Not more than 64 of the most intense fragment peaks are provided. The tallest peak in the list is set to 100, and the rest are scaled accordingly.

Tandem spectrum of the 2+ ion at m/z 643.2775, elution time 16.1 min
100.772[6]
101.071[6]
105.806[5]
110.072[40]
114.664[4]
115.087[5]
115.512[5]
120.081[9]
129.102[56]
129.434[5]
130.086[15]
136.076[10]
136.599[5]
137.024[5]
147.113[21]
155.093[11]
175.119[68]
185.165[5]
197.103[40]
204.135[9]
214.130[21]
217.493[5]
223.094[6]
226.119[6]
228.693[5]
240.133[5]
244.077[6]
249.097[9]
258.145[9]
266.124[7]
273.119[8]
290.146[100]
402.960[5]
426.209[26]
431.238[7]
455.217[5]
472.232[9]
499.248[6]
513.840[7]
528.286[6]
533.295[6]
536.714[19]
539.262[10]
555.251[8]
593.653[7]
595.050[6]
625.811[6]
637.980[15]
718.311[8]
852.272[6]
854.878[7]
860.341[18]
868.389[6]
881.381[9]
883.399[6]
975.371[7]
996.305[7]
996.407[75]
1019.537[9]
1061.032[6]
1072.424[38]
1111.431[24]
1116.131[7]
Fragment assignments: 175.119: y1+ | 290.146: y2+ | 860.341: y6+ | 975.371: y7+ | 1072.424: y8+ | 536.714: y8++ | 214.130: b2+ | 426.209: b4+ | 555.251: b5+ | 718.311: b6+ | 881.381: b7+ | 996.407: b8+ | 1111.431: b9+ | 273.119: y2-NH3+ | 197.103: b2-NH3+ | 136.076: imm. Y
Sequence: GRPDEYYDDR (confident)
PTMs: none | Molecular formula: C54H76N16O21 | Calculated monoisotopic mass: 1284.5371 Da | Precursor error: +2.6 ppm | Matched intensity: 53% | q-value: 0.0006 | Protein's organism: Mycobacterium tuberculosis | Stretches of unproven order: G1-R2

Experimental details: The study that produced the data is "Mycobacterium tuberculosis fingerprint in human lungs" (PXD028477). Organisms in this study: Homo sapiens and Mycobacterium tuberculosis H37Rv. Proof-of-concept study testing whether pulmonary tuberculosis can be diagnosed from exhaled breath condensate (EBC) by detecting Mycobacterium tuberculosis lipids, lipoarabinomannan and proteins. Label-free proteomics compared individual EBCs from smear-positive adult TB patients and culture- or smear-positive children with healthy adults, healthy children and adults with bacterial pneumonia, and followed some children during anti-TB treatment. Recorded for this sample: material: exhaled breath condensate; extract: total protein, trypsin digest. The digestion used trypsin. Spectra were acquired on Q Exactive HF-X.